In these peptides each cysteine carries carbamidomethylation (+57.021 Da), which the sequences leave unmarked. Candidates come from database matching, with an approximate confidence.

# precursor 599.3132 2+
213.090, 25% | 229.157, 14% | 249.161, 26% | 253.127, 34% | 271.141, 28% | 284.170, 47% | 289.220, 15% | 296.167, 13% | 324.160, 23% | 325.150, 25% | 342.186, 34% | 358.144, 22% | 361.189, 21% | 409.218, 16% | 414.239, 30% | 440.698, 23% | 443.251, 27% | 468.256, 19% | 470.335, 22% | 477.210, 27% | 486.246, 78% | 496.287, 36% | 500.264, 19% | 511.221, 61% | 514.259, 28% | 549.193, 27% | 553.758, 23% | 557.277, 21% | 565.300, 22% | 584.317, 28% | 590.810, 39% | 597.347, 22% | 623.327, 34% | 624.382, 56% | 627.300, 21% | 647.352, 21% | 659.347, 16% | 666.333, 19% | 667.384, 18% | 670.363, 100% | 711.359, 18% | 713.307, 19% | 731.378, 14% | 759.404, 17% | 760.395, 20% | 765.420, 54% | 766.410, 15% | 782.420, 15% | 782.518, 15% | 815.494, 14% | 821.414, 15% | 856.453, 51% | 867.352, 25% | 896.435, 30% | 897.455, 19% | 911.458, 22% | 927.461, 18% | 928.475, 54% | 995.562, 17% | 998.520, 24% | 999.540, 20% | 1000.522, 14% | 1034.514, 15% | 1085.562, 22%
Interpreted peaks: y2 = 284.170, y4 = 486.246, y5 = 557.277, y6 = 670.363, y7 = 856.453, y9 = 998.520, b3 = 271.141, b3-H2O = 253.127, b4-H2O = 324.160, b4-NH3 = 325.150, b5-NH3 = 511.221, b6-H2O = 623.327, b9-H2O = 896.435, parent-NH3++ = 590.810
Top hit: QAAAWLAAMHK 99%
Elemental formula: C54H84N16O13S
Calculated monoisotopic mass: 1196.6124 Da
Precursor error: -0.5 ppm
Cleavages seen: 7 of 10
Residues the ladder does not order: Q1-A2, A8-M9, H10-K11

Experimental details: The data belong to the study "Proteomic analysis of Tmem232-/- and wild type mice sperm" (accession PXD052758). The origin of the sample is Mus musculus. Experimental condition: material: sperm from caudal epididymis; time: 8 weeks old; multiplexed genotypes: Tmem232 knockout and wild type. The peptides come from proteins digested with trypsin. Measurements were performed with timsTOF Pro as the instrument. These are deconvoluted peaks, so an ion of higher charge, the precursor included, can appear at its 1+ m/z.